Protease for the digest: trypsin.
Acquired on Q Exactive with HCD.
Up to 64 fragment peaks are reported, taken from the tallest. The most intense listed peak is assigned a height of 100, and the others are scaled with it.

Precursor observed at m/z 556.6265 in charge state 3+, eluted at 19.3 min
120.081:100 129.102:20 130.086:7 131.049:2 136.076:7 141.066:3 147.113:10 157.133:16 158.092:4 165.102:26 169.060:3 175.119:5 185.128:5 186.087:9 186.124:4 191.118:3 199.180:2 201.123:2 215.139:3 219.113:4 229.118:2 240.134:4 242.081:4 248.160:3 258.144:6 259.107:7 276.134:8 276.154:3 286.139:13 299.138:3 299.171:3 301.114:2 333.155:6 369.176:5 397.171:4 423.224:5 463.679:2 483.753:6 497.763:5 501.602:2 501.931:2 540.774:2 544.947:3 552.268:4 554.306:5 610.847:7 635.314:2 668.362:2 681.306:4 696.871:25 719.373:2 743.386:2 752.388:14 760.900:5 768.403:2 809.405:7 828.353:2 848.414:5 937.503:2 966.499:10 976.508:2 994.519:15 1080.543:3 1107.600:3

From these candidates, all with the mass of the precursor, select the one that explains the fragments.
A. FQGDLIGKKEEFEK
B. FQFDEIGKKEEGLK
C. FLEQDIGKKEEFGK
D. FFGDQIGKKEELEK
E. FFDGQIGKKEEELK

Best fit: A
Matched ions (b and y): 16 for A, 4 for B, 2 for C, 4 for D and 2 for E.

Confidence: 0.99
Interpreted peaks: 120.081 -> imm. F | 129.102 -> y1-H2O | 130.086 -> y1-NH3 | 147.113 -> y1 | 158.092 -> int(QG-CO) | 186.087 -> int(QG) | 186.124 -> int(GK) | 201.123 -> int(DL-CO) | 229.118 -> int(DL) | 258.144 -> y2-H2O | 259.107 -> b2-NH3 | 276.134 -> b2 | 276.154 -> y2 | 286.139 -> int(GDL) | 301.114 -> int(QGD) | 333.155 -> b3 | 423.224 -> y3 | 497.763 -> y8 2+ | 552.268 -> y4 | 554.306 -> y9 2+ | 610.847 -> y10 2+ | 668.362 -> y11 2+ | 681.306 -> y5 | 760.900 -> y13 2+ | 809.405 -> y6 | 937.503 -> y7 | 976.508 -> y8-H2O | 994.519 -> y8 | 1107.600 -> y9
Likely interfering peptide: AINAFANPTTNSYKR, charge 3, m/z 556.62; its peaks: 175.119 -> y1 | 185.128 -> b2 | 299.171 -> b3 | 768.403 -> y6 | 966.499 -> y8 | 1080.543 -> y9